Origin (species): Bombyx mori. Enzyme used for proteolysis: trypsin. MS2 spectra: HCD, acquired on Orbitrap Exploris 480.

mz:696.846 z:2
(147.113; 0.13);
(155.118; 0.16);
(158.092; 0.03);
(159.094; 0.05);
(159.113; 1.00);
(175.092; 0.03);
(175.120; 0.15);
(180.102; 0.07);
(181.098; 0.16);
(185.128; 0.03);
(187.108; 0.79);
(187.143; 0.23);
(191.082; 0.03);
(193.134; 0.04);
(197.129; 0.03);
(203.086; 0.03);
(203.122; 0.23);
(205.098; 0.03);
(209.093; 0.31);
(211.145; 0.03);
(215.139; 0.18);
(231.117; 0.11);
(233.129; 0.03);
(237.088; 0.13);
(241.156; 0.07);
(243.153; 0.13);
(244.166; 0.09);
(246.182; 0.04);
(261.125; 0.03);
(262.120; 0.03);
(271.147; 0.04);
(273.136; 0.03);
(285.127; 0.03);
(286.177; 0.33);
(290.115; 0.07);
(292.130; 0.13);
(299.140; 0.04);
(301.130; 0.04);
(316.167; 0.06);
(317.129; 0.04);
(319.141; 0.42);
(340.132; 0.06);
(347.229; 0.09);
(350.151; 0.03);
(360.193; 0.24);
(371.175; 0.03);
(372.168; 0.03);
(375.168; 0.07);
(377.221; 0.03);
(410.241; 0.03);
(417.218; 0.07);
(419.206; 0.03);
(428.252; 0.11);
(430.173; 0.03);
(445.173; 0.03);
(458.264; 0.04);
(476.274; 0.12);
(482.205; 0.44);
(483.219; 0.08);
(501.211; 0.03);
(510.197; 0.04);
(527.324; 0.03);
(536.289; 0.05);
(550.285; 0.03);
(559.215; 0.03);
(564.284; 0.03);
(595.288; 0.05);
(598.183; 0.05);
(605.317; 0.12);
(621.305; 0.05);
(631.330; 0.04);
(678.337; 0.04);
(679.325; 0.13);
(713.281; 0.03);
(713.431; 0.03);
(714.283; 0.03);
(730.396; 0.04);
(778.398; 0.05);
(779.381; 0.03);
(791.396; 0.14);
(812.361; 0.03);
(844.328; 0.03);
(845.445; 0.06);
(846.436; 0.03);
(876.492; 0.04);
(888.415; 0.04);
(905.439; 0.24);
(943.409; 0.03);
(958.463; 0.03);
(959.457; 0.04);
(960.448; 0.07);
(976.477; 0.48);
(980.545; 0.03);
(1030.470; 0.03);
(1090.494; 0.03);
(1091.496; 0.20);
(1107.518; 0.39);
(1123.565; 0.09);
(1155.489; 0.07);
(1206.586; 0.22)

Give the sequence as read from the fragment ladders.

For precursor m/z 696.846 and charge 2+: neutral mass 1391.677 Da.

We read the y series from the C-terminus, starting from water plus a proton (19.018):
y1 147.113: +128.095 = K
y2 246.182: +99.069 = V
y3 347.229: +101.047 = T
y4 476.274: +129.045 = E
y5 605.317: +129.043 = E
y6 791.396: +186.079 = W
y7 905.439: +114.043 = N
y8 976.477: +71.038 = A
y9 1107.518: +131.041 = M
y10 1206.586: +99.068 = V
The gap from the last y ion to the whole peptide (MH+) is 186.10, which corresponds to possibly W, or S + V

b ladder as read from the N-terminus, with a proton (1.007) as the base:
b2 187.108: +186.101 = possibly S + V
b3 286.177: +99.069 = V
b4 417.218: +131.041 = M

These singly charged ions give only part of the sequence: [186.101]VMANWEETVK.

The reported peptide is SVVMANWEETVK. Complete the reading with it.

The gap of 186.101 is SV, calculated 186.100.
Its calculated mass is 1391.676 Da, and the precursor gives 1391.677.

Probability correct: 99%
Peak annotations: 147.113 = y1, 246.182 = y2, 347.229 = y3, 476.274 = y4, 605.317 = y5, 791.396 = y6, 905.439 = y7, 976.477 = y8, 1107.518 = y9, 1206.586 = y10, 187.108 = b2, 286.177 = b3, 417.218 = b4, 458.264 = y4-H2O, 888.415 = y7-NH3, 958.463 = y8-H2O, 959.457 = y8-NH3, 1090.494 = y9-NH3, 595.288 = y10-NH3(2+), 159.113 = a2, 175.092 = int(MA-CO), 203.086 = int(MA), 203.122 = int(VM-CO), 231.117 = int(VM), 273.136 = int(NW-CO), 301.130 = int(NW), 317.129 = int(MAN), 372.168 = int(ANW), 430.173 = int(NWE), 445.173 = int(WEE), 501.211 = int(ANWE), 559.215 = int(NWEE), 159.094 = imm. W